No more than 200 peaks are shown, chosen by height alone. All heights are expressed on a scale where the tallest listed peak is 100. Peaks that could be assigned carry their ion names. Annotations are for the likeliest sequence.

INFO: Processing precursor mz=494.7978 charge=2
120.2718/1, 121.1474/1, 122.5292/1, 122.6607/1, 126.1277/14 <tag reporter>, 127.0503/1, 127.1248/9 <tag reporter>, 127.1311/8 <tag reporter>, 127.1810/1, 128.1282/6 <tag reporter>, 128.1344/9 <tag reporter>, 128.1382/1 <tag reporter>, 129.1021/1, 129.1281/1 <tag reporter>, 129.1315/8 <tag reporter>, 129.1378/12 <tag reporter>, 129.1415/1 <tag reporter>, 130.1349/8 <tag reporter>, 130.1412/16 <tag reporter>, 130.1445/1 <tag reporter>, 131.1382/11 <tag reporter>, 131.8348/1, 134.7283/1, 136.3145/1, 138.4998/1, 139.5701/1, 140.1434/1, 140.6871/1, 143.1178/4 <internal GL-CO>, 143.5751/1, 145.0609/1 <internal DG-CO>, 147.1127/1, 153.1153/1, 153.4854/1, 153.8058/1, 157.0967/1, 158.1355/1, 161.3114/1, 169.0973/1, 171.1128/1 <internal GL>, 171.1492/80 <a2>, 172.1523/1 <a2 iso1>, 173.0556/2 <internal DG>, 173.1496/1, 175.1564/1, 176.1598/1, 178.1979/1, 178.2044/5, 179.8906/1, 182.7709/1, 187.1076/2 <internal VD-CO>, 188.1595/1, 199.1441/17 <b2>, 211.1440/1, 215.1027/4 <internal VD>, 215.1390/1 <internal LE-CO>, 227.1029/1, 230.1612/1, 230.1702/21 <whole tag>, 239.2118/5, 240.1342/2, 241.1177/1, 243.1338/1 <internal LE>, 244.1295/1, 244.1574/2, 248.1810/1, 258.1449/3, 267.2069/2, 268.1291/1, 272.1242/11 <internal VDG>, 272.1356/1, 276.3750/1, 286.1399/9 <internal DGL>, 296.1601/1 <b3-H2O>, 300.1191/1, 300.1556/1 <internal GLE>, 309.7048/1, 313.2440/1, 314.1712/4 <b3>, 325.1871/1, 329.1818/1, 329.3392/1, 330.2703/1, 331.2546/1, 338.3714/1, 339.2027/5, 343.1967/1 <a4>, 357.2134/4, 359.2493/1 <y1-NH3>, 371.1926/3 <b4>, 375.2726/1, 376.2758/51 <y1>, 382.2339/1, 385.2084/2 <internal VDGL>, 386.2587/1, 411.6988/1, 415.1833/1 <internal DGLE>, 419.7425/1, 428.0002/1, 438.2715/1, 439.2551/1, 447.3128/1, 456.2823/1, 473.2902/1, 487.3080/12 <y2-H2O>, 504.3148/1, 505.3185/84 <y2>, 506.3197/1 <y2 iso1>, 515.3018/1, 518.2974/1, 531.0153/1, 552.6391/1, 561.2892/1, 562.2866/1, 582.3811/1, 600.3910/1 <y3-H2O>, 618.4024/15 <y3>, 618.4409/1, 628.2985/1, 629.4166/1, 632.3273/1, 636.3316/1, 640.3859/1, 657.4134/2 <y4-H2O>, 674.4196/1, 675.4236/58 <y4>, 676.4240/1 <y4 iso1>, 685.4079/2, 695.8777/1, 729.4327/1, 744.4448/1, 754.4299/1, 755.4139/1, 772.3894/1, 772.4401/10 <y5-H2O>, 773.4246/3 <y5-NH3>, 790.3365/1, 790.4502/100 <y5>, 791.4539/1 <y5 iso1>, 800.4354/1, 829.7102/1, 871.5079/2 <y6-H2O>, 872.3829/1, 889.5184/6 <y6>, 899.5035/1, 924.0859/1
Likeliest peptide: VVDGLEK(+229.16)
Certainty: 99%
Alternatives: none in contention
Modifications: a TMT 6/10/11-plex tag on K7; Molecular formula: C41[13C]4H78N9[15N]O14; Theoretical neutral mass: 987.5804 Da; Mass error: +0.7 ppm; Matched intensity: 89%; Bonds covered: 6 of 6; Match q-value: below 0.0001; Organism: Mus musculus; Observed mass: 987.581 Da

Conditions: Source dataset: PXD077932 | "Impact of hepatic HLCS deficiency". Source species: Mus musculus. The sample: run type: fraction series; material: liver; genotype: Hlcs floxed; time: 24 h fasted; tmt mix: eGFP-injected control and iCre-injected Hlcs liver knockout; fraction: 20. Cleaved with trypsin. The instrument was Orbitrap Fusion Lumos, and the fragmentation method was HCD.